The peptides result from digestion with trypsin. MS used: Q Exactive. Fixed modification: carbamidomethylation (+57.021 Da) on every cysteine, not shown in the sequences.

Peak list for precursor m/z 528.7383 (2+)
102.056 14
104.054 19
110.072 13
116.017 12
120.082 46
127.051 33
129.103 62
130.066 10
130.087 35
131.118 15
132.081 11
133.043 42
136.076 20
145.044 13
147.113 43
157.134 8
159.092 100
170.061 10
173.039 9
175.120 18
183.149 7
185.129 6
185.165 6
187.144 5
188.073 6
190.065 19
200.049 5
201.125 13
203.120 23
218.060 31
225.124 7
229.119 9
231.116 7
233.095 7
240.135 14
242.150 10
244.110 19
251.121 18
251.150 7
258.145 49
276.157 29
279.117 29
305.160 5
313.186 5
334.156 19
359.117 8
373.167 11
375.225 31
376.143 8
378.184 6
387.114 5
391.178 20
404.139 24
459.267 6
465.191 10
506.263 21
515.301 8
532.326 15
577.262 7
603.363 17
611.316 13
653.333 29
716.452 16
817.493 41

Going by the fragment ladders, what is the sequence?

A neutral mass of 1055.462 Da follows from the precursor at m/z 528.7383 with charge 2+.

y series (read from the C-terminus; start 19.018, water plus a proton):
y1 147.113: +128.095 = K
y2 276.157: +129.044 = E
y3 375.225: +99.068 = V
y4 506.263: +131.038 = M
y5 653.333: +147.070 = F
Subtract the last y ion from the whole peptide (MH+): 403.14 = an unassigned stretch

Start at 1.007 (a proton) and follow the b series from the N-terminus:
b2 218.060: +217.053 = maybe C(+57.02) + G; order not shown
b3 404.139: +186.079 = W

The steps fix [gap 217.053]WFMVEK, where a mass stands for residues that they leave open.

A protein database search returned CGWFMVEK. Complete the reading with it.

C[+57.0215]G weighs 217.052, for the gap of 217.053.
Calculated mass 1055.457 Da; observed 1055.462 Da.

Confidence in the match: high, 99%
Annotated peaks:
147.11: y1
276.16: y2
375.23: y3
506.26: y4
653.33: y5
218.06: b2
404.14: b3
129.10: y1-H2O
130.09: y1-NH3
258.15: y2-H2O
200.05: b2-H2O
133.04: a1
190.07: a2
376.14: a3
201.13: internal VE-CO
203.12: internal MV-CO
229.12: internal VE
231.12: internal MV
244.11: internal GW
251.12: internal FM-CO
279.12: internal FM
334.16: internal WF
378.18: internal FMV
391.18: internal GWF
102.06: E immonium
104.05: M immonium
120.08: F immonium
159.09: W immonium